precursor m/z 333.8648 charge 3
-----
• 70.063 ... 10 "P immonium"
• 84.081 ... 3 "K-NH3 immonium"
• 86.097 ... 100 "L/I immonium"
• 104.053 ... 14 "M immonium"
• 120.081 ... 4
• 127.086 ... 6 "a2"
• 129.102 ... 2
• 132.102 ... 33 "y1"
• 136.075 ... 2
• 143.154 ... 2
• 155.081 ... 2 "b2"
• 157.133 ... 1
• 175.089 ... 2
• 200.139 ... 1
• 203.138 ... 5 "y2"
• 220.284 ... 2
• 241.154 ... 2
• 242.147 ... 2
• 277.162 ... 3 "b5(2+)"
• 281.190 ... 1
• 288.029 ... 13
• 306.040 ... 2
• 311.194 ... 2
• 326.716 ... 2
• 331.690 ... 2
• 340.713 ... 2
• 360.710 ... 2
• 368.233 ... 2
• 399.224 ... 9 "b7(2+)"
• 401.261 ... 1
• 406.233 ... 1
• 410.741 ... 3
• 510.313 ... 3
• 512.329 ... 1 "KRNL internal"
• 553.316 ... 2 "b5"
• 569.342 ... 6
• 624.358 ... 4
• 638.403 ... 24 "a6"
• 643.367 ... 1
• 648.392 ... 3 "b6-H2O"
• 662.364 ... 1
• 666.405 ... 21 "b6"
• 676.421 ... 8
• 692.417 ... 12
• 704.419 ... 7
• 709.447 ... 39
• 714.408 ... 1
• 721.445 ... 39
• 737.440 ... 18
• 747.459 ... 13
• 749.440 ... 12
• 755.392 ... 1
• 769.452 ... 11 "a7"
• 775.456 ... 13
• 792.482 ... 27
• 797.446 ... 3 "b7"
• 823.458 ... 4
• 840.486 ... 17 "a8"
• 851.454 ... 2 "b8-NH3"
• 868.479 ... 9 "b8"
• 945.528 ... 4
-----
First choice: GPKRNLMAL
Confidence in the match: 0.95
Other contenders: none
Mods: none | Elemental formula: C43H78N14O11S | Monoisotopic mass: 998.5695 Da | Share of listed intensity explained: 51% | Bonds covered: 5 of 8 | Source protein: Synaptic vesicle membrane protein VAT-1 homolog (VAT1, Q99536) | Location: 293-301 | Measured neutral mass: 998.573 Da | Order not fixed by the main ion series: G1-P2, K3-N5

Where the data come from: This sample is of Homo sapiens origin. A protease was not used on the sample before the peptides were measured. Instrument: orbitrap.